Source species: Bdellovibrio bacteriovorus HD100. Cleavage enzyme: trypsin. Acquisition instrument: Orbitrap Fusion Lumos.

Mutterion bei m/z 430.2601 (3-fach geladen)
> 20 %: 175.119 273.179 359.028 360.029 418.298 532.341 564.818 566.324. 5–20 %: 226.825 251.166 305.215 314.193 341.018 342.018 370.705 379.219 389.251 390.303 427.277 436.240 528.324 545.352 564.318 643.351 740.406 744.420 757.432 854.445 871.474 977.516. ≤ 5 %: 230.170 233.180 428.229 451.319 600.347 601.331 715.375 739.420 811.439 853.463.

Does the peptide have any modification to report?
Yes. To report: a TMTpro tag on the N-terminus.

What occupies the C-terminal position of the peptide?
Arginine [R].

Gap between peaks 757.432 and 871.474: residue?
The match is asparagine (N): gap 114.042, residue mass 114.043.

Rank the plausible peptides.
- (+304.21)-INPDTLRR [high, 98%]

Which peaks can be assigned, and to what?
273.179: y4++, 532.341: b2+, 418.298: b1+, 175.119: y1+, 740.406: y6-NH3+, 528.324: y4-NH3+, 545.352: y4+, 379.219: y6++, 854.445: y7-NH3+, 305.215: intact tag, 757.432: y6+, 643.351: y5-NH3+, 390.303: a1+, 744.420: b4+, 436.240: y7++, 871.474: y7+, 370.705: y6-NH3++, 314.193: y2-NH3+, 427.277: y3-NH3+, 853.463: y7-H2O+, 739.420: y6-H2O+

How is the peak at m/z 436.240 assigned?
It is y7++ at m/z 436.240: the last 7 residues (NPDTLRR), charge 2+.